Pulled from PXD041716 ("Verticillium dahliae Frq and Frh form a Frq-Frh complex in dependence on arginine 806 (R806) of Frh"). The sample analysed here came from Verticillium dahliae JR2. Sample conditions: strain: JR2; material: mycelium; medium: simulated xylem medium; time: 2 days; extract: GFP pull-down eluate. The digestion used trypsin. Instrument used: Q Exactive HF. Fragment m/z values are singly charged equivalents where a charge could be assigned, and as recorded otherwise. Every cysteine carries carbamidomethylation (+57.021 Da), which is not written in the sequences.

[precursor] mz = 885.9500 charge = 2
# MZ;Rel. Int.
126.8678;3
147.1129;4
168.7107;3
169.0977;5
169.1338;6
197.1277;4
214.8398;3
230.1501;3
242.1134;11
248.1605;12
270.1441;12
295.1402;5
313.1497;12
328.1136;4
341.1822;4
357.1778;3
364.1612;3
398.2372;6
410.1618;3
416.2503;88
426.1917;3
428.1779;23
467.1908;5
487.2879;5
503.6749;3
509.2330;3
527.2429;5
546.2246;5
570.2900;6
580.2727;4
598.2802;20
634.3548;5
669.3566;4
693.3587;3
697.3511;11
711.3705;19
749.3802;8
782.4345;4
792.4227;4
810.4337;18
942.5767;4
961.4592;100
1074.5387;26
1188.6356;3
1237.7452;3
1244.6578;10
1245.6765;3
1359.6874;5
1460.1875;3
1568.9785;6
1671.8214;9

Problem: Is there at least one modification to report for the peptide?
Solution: No modifications to list.

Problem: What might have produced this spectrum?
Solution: VPGSADGLIPDDFAPATK (confidence 99%)

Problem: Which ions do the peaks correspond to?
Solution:
147.1129	y1 +K
248.1605	y2 +T
416.2503	y4 +PA
487.2879	y5 +A
634.3548	y6 +F
749.3802	y7 +D
961.4592	y9 +PD
1074.5387	y10 +I
1244.6578	y12 +GL
1359.6874	y13 +D
1671.8214	y17
197.1277	b2 +VP
341.1822	b4 +GS
527.2429	b6 +AD
697.3511	b8 +GL
810.4337	b9 +I
230.1501	y2-H2O
398.2372	y4-H2O
509.2330	b6-H2O
792.4227	b9-H2O
169.1338	a2
669.3566	a8
169.0977	internal-AP
242.1134	internal-PGS
270.1441	internal-PAT
313.1497	internal-PGSA
328.1136	internal-PDD
357.1778	internal-ADGL
428.1779	internal-PGSAD

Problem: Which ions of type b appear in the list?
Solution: b2, b4, b6, b8 and b9.

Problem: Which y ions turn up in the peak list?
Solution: y1, y2, y4, y5, y6, y7, y9, y10, y12, y13 and y17.

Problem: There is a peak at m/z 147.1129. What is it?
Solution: m/z 147.1129 is due to y1, that is, the last residue (K), charge 1+.